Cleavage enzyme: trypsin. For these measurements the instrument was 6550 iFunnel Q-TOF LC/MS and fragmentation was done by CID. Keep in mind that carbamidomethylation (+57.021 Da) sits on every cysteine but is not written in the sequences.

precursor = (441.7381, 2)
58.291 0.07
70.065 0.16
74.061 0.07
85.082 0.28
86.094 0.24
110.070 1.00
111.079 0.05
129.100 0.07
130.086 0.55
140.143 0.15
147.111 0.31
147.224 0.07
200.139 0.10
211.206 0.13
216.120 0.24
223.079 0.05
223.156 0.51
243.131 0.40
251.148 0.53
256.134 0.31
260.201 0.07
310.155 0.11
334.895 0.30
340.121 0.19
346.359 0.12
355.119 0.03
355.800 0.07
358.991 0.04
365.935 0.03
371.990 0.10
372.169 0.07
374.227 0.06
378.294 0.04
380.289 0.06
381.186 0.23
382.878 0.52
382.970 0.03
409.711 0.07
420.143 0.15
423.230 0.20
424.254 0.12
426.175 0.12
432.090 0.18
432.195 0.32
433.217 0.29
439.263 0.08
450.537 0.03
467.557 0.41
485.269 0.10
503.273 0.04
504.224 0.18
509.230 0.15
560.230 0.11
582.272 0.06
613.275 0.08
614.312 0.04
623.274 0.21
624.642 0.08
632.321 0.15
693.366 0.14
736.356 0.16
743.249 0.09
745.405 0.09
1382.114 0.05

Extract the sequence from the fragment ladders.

The precursor is at m/z 441.7381, its charge is 2+, and its neutral mass is 881.462 Da.

y ladder as read from the C-terminus, with water plus a proton (19.018) as the base:
y1 147.111: +128.093 = K
y? 503.273: +356.162 = a gap (residues unknown)
y? 632.321: +129.048 = E
y? 745.405: +113.084 = L/I
Remaining mass between the last y ion and MH+: 137.06 = H

From the N-terminus, the b series, with one proton (1.007) as its origin:
b2 251.148: +250.141 = possibly H + L/I (order not shown)
b4 509.230: +258.082 = tentatively E + E
b5 623.274: +114.044 = N
b6 736.356: +113.082 = L/I
(MH+ - H2O) less the final b ion: 128.10 = K

Between the cleavages of b 509.230 and y 503.273, by the precursor mass: 129.03 = E

Match = HLEENLK, mass (calc.) = 881.461 Da. These steps cannot tell L from I.

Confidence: 0.99
What each peak is:
147.11 y1
503.27 y4
632.32 y5
745.41 y6
251.15 b2
509.23 b4
623.27 b5
736.36 b6
129.10 y1-H2O
130.09 y1-NH3
485.27 y4-H2O
614.31 y5-H2O
223.16 a2
433.22 p-NH3(2+)
243.13 int. LE
86.09 L/I immonium
110.07 H immonium